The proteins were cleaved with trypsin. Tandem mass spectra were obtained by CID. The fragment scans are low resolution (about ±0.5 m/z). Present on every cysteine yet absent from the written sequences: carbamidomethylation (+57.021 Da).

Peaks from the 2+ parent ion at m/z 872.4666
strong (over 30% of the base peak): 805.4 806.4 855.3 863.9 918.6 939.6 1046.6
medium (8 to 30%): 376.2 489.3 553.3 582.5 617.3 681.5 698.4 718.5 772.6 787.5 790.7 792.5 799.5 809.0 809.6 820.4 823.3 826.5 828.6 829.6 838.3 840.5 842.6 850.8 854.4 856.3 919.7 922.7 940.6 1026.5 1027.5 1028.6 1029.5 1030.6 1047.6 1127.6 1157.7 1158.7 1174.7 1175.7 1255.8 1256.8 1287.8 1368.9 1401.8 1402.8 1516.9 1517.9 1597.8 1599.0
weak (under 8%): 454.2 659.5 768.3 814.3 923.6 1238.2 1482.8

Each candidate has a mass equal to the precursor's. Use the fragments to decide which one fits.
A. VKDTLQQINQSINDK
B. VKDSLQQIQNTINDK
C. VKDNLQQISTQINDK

Choice C, VKDNLQQISTQINDK. In terms of matched b and y ions, the counts are 10 for A, 10 for B and 22 for C.

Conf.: very strong
Peaks accounted for: 376.2 (y3); 489.3 (y4); 553.3 (b5-NH3); 617.3 (y5); 681.5 (b6-NH3); 698.4 (b6); 718.5 (y6); 787.5 (y7-H2O); 799.5 (b14²⁺); 805.4 (y7); 806.4 (y7 iso1); 823.3 (y14²⁺); 826.5 (b7); 863.9 (prec-H2O²⁺); 918.6 (y8); 919.7 (y8 iso1); 922.7 (b8-NH3); 923.6 (b8-NH3 iso1); 939.6 (b8); 940.6 (b8 iso1); 1026.5 (b9); 1027.5 (b9 iso1); 1028.6 (y9-H2O); 1029.5 (y9-NH3); 1046.6 (y9); 1047.6 (y9 iso1); 1127.6 (b10); 1174.7 (y10); 1175.7 (y10 iso1); 1255.8 (b11); 1287.8 (y11); 1368.9 (b12); 1401.8 (y12); 1402.8 (y12 iso1); 1482.8 (b13); 1516.9 (y13); 1517.9 (y13 iso1); 1597.8 (b14); 1599.0 (b14 iso1)